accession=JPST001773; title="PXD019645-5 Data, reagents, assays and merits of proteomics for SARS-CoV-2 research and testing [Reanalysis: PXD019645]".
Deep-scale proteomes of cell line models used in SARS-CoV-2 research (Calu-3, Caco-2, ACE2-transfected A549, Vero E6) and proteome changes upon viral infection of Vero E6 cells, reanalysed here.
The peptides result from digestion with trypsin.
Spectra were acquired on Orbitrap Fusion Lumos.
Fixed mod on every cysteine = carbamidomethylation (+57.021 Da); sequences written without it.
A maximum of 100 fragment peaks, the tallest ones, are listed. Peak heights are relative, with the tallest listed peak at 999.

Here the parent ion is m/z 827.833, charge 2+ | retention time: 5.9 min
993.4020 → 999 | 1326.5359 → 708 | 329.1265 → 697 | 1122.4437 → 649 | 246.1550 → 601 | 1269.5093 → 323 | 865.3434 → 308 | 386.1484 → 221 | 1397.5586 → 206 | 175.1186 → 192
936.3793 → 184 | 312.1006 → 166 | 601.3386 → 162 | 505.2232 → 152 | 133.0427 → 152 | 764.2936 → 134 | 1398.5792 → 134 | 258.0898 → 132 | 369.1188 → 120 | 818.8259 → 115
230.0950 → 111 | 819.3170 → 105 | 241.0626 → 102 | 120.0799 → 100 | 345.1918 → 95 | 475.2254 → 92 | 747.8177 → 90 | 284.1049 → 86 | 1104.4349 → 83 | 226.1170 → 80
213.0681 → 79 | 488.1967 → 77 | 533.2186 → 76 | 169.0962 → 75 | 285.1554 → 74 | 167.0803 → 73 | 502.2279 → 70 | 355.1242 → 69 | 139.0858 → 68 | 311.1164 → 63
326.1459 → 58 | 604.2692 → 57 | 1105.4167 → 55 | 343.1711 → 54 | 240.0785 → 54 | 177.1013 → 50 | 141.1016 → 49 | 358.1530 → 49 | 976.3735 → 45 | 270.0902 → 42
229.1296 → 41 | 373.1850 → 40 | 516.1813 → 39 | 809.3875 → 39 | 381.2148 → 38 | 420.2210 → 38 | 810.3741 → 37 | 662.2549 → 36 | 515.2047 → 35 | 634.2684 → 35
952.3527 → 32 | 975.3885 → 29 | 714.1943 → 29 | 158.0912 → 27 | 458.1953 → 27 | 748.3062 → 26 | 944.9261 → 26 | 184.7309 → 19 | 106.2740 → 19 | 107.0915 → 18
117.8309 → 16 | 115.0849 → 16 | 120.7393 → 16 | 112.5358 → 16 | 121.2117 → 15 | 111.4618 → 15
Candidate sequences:
1) CPAGFEGATCENDAR (99%)
Molecular formula: C65H99N21O26S2
Calculated monoisotopic mass: 1653.6512 Da
Cleavages seen: 13 of 14
Precursor neutral mass: 1653.651 Da
Residues whose order the peaks leave open: N12-D13
Peak labels: 120.08 -> imm. F | 133.04 -> a1+ | 141.10 -> int PA-CO | 158.09 -> y1-NH3+ | 169.10 -> int PA | 175.12 -> y1+ | 226.12 -> int PAG | 229.13 -> y2-NH3+ | 230.10 -> a2+ | 240.08 -> b2-H2O+ | 246.16 -> y2+ | 258.09 -> b2+ | 311.12 -> b3-H2O+ | 329.13 -> b3+ | 343.17 -> y3-H2O+ | 358.15 -> a4+ | 373.19 -> int PAGF | 386.15 -> b4+ | 458.20 -> y4-NH3+ | 475.23 -> y4+ | 488.20 -> y9-H2O++ | 502.23 -> int PAGFE | 505.22 -> a5+ | 515.20 -> b5-H2O+ | 533.22 -> b5+ | 604.27 -> y5+ | 662.25 -> b6+ | 747.82 -> y14++ | 764.29 -> y6+ | 818.83 -> prec-H2O++ | 819.32 -> prec-NH3++ | 865.34 -> y7+ | 936.38 -> y8+ | 975.39 -> y9-H2O+ | 976.37 -> y9-NH3+ | 993.40 -> y9+ | 1104.43 -> y10-H2O+ | 1105.42 -> y10-NH3+ | 1122.44 -> y10+ | 1269.51 -> y11+ | 1326.54 -> y12+ | 1397.56 -> y13+